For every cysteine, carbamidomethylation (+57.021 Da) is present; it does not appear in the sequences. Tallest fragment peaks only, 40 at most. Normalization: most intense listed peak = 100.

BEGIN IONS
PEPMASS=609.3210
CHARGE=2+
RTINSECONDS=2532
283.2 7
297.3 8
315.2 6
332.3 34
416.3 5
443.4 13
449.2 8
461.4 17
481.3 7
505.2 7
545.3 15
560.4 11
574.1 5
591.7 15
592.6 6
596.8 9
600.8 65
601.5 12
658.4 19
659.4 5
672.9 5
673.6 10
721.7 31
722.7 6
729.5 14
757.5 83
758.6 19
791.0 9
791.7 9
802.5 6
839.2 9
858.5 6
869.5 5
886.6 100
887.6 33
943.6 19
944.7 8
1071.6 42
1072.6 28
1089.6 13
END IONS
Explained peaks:
886.6 b8
757.5 b7
600.8 p-H2O^2
1071.6 b10
332.3 y3
887.6 b8 13C
943.6 b9
658.4 b6
758.6 b7 13C
461.4 y4
545.3 b5
443.4 y4-H2O
1089.6 y9
560.4 y5
673.6 y6
944.7 b9 13C
858.5 a8
802.5 y7
315.2 y3-NH3
574.1 y10^2
416.3 b4
869.5 b8-NH3
659.4 b6 13C
Candidates, best first:
  AGMRELVEGQK	high
Theoretical neutral mass: 1216.6234 Da
Precursor error: +3.3 ppm
Bonds covered: 9 of 10
Precursor neutral mass: 1216.627 Da
Residues the ladder does not order: M3-R4

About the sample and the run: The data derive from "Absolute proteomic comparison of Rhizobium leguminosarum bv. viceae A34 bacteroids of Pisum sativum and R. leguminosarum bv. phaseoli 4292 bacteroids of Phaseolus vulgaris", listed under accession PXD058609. The sample: material: root nodule bacteroids. Enzyme used for proteolysis: trypsin. Instrument: LTQ Orbitrap (fragmentation by CID). Fragment m/z values are accurate only to about 0.5.